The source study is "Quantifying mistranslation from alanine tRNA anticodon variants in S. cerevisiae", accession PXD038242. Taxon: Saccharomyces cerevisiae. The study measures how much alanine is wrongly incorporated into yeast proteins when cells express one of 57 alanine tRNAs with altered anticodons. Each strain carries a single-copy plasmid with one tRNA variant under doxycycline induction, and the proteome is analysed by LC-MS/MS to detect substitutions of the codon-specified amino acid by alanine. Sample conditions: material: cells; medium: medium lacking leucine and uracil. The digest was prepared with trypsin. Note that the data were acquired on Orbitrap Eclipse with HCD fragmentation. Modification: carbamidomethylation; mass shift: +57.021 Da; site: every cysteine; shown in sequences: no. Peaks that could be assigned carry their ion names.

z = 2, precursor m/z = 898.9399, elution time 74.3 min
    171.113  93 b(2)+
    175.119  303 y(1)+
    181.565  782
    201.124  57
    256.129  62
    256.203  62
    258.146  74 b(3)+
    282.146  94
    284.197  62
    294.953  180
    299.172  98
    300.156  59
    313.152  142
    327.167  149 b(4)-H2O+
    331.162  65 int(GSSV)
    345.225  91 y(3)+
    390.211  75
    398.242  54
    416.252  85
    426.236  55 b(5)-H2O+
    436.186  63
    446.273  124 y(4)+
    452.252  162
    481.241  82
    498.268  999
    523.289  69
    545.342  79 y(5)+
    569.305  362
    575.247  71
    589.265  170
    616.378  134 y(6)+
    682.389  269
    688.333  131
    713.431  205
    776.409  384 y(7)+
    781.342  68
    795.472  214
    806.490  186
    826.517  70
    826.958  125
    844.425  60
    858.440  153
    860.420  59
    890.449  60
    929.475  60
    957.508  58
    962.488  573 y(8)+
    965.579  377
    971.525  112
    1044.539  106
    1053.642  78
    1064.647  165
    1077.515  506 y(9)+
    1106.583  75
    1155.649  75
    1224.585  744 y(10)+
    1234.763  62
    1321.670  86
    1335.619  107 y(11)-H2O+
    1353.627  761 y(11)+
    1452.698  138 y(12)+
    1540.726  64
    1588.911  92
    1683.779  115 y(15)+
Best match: IGSSVEFDWCAVTAVR (near certain, 99%)
Modifications: only the fixed ones
Molecular formula: C79H121N21O25S
Backbone bonds with an ion: 14 of 15
Measured neutral mass: 1795.865 Da
Stretches of unproven order: A14-V15